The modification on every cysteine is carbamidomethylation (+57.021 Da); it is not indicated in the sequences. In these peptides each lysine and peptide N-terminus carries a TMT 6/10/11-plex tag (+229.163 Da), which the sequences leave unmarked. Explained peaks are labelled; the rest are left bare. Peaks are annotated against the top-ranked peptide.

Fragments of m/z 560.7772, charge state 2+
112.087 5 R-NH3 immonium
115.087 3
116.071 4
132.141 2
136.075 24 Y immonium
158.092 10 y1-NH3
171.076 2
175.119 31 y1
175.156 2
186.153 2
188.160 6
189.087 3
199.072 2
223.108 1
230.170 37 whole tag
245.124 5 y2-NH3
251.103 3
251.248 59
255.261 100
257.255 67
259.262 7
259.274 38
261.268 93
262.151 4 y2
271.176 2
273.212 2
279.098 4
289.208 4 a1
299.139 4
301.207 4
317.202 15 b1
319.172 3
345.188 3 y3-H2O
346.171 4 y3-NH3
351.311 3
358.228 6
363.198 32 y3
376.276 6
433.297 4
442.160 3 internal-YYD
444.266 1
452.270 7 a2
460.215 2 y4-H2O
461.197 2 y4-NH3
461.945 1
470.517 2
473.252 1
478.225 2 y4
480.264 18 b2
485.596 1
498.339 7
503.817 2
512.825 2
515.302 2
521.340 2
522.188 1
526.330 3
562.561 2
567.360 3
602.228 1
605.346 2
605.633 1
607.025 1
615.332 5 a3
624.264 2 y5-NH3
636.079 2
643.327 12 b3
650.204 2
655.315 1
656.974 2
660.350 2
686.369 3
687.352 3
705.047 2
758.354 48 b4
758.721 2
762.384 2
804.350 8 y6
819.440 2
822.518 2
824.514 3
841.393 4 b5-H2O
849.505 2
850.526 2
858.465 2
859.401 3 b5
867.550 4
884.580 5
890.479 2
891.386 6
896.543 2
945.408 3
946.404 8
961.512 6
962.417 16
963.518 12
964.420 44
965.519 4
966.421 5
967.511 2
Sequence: SYYDTSR
How sure: 99%
Formula: C46[13C]4H74N11[15N]O17 | Mass error: -0.1 ppm | Explained intensity: 32% | Cleavages seen: 6 of 6 | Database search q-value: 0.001

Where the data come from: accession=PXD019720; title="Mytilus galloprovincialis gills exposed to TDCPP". This sample is of Mytilus galloprovincialis origin. Sample conditions: run type: fraction series; material: gills; mixed conditions: control, solvent control (acetone) and TDCPP 10 µg/L at 7 and 28 days; extract: high pH reversed-phase peptide fraction; fraction: fraction 2. Peptides were generated by digestion with trypsin. MS instrument: LTQ Orbitrap Elite.